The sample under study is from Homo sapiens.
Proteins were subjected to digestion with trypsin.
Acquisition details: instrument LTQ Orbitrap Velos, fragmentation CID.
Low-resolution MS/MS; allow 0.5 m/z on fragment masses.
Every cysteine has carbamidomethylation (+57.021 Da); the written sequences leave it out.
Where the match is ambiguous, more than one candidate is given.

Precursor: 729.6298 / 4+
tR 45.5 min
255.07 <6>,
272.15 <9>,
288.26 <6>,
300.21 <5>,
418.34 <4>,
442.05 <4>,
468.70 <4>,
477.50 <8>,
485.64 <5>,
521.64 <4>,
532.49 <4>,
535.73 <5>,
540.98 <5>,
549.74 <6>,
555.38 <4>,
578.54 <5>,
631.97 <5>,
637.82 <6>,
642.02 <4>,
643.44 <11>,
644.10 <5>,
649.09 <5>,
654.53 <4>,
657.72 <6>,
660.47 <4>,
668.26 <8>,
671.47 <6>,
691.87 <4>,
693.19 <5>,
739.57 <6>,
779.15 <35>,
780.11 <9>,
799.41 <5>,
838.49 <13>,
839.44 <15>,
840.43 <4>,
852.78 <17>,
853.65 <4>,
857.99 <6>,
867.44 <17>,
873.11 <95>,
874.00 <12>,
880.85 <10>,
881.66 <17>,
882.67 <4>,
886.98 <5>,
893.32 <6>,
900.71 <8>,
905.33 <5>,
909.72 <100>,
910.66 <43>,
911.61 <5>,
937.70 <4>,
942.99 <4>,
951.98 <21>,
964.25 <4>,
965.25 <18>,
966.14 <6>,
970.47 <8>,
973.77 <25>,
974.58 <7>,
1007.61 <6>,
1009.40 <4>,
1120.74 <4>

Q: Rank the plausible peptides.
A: WITKQQNAQGGFSSTQDTVVALHALSK 99%

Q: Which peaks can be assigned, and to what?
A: y4 at 418.34; y5 at 555.38; y6 at 668.26; y8 at 838.49; y9 at 937.70; y13++ at 691.87; y15++ at 779.15; y16++ at 852.78; y17++ at 880.85; y18++ at 909.72; y19++ at 973.77; y24+++ at 839.44; b2 at 300.21; b8 at 970.47; y19-H2O+++ at 643.44; a2 at 272.15; y25+++ or b16-H2O++ at 873.11

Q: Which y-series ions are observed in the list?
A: y4, y5, y6, y8, y9, y13, y15, y16, y17, y18, y19 and y24.

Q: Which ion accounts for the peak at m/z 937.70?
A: It is y9 at m/z 937.70: the last 9 residues (VVALHALSK), charge 1+.

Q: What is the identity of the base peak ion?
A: The ion at m/z 909.72 is y18++, corresponding to the last 18 residues (GGFSSTQDTVVALHALSK), charge 2+.